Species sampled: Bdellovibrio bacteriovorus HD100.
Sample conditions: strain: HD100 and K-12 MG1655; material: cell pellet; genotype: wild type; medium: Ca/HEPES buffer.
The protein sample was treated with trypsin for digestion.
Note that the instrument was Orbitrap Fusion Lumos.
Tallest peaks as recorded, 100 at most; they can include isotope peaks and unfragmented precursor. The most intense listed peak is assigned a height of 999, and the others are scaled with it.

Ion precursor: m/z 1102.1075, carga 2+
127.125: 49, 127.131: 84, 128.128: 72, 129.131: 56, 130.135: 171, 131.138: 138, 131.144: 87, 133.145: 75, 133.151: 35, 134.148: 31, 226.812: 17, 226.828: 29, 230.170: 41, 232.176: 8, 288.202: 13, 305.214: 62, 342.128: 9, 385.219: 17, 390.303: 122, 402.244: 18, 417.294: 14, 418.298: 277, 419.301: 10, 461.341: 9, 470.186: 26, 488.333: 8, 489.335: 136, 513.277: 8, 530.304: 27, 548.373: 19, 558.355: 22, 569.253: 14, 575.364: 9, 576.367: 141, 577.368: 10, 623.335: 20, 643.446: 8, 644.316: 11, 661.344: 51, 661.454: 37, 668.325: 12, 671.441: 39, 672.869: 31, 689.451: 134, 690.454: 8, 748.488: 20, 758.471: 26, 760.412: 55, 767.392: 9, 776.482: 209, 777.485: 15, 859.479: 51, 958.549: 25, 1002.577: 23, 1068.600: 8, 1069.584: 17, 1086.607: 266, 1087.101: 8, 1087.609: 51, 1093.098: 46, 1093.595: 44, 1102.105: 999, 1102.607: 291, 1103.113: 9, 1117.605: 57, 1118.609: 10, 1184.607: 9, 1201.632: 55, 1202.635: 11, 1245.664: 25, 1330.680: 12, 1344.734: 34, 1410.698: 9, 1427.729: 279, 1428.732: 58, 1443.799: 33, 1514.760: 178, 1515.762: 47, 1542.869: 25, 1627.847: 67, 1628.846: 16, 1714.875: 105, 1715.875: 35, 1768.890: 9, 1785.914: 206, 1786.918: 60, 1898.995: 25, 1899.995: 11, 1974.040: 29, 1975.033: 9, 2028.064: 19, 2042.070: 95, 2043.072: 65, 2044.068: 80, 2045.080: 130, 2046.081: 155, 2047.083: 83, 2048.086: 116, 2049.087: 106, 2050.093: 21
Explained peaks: 288.202: y_2, 402.244: y_3, 530.304: y_4, 661.344: y_5, 760.412: y_6, 859.479: y_7, 958.549: y_8, 1086.607: y_9, 1201.632: y_10, 1330.680: y_11, 1427.729: y_12, 1514.760: y_13, 1627.847: y_14, 1714.875: y_15, 1785.914: y_16, 418.298: b_1, 489.335: b_2, 576.367: b_3, 689.451: b_4, 776.482: b_5, 1002.577: b_7, 1117.605: b_8, 1245.664: b_9, 1344.734: b_10, 1443.799: b_11, 1542.869: b_12, 385.219: y_3-NH3, 513.277: y_4-NH3, 644.316: y_5-NH3, 1069.584: y_9-NH3, 1184.607: y_10-NH3, 1410.698: y_12-NH3, 1768.890: y_16-NH3, 558.355: b_3-H2O, 671.441: b_4-H2O, 758.471: b_5-H2O, 1898.995: b_15-NH3, 390.303: a_1, 461.341: a_2, 548.373: a_3, 661.454: a_4, 748.488: a_5, 1093.098: precursor-H2O++, 1102.105: precursor++, 342.128: int. PED, 470.186: int. PEDQ, 569.253: int. PEDQV, 668.325: int. PEDQVV, 305.214: tag ion, 127.125: tag reporter, 127.131: tag reporter, 128.128: tag reporter, 129.131: tag reporter, 130.135: tag reporter, 131.138: tag reporter, 131.144: tag reporter, 133.145: tag reporter, 133.151: tag reporter, 134.148: tag reporter, 419.301: b_1 iso1, 577.368: b_3 iso1, 690.454: b_4 iso1, 777.485: b_5 iso1, 1087.609: y_9 iso1, 1093.595: precursor-H2O++ iso1, 1102.607: precursor++ iso1, 1103.113: precursor++ iso2, 1118.609: b_8 iso1, 1202.635: y_10 iso1, 1428.732: y_12 iso1, 1515.762: y_13 iso1, 1628.846: y_14 iso1, 1715.875: y_15 iso1, 1786.918: y_16 iso1, 1899.995: b_15-NH3 iso1
Assignment: (+304.21)-IASLSPEDQVVVMQNLR 0.99
Calculated mass: 2202.2003 Da
Intensity explained: 83%
Cleavages seen: 15 of 16
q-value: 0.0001
Protein match: Iron-containing redox enzyme family protein (Bd2464, Q6MKD5)
Location: 174-190
Observed mass: 2202.200 Da
Order not shown by the fragments: L16-R17